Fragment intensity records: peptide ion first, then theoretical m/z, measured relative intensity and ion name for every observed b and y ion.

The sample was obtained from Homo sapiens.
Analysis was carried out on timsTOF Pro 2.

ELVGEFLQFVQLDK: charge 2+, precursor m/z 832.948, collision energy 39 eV
243.134 61 b2+
375.224 54 y3+
399.224 62 b4+
503.282 29 y4+
528.266 26 b5+
602.351 38 y5+
675.335 54 b6+
749.419 20 y6+
788.419 58 b7+
877.478 100 y7+
916.477 48 b8+
990.562 96 y8+
1137.630 42 y9+
1162.614 21 b10+
1290.673 40 b11+
1323.694 48 y11+
1422.763 50 y12+

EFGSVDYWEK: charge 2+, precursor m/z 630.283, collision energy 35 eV
276.155 59 y2+
277.118 100 b2+
334.140 86 b3+
462.235 98 y3+
520.240 69 b5+
625.298 14 y4+
740.325 89 y5+
839.393 12 y6+
926.425 79 y7+
983.447 49 y8+

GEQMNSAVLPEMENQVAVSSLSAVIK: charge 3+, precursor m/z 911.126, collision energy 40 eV
430.302 53 y4+
647.245 43 b6+
658.383 95 y13++
717.451 88 y7+
718.282 66 b7+
788.424 34 y15++
804.483 96 y8+
817.351 62 b8+
901.472 100 y17++
903.551 64 y9+
930.435 62 b9+
958.014 91 y18++
974.588 61 y10+
1073.656 26 y11+
1201.715 61 y12+
1530.656 22 b14+

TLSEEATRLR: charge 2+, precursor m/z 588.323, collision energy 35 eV
560.256 100 b5+
616.389 51 y5+
745.432 54 y6+
874.474 13 y7+
961.506 43 y8+
1001.526 35 b9+

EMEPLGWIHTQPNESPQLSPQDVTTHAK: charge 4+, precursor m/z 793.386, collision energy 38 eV
261.090 28 b2+
355.209 30 y3+
390.133 56 b3+
456.257 23 y4+
487.186 40 b4+
498.759 74 y9++
542.275 72 y10++
547.260 35 b9++
557.304 39 y5+
598.817 31 y11++
600.270 25 b5+
656.373 19 y6+
657.291 22 b6+
661.814 19 b11++
662.846 28 y12++
711.373 84 y13++
754.889 65 y14++
771.400 41 y7+
831.883 32 b14++
843.371 41 b7+
899.458 35 y8+
924.958 45 y17++
987.954 13 b17++
988.987 35 y18++
996.511 100 y9+
1044.496 36 b18++
1083.543 24 y10+
1093.514 20 b9+
1164.583 16 y21++
1196.627 5 y11+
1307.616 26 b23++
1322.620 15 b11+
1324.686 10 y12+
1342.675 10 y24++
1421.738 32 y13+

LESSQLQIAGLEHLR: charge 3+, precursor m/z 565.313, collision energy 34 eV
330.166 54 b3+
362.709 75 y6++
425.262 51 y3+
518.799 71 y9++
545.257 32 b5+
554.305 31 y4+
639.370 53 y11++
667.389 49 y5+
724.410 14 y6+
726.402 51 y13++
786.399 23 b7+
795.447 73 y7+
908.531 100 y8+
1036.590 51 y9+
1149.674 35 y10+

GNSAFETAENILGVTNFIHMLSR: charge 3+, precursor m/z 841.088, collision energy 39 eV
375.235 30 y3+
477.209 48 b5+
643.334 57 y5+
694.379 66 y12++
750.921 63 y13++
872.464 67 y15++
958.507 100 y17++
1017.530 37 y8+
1023.028 32 y18++
1096.562 60 y19++
1118.578 17 y9+
1175.597 7 y21++
1274.667 16 y11+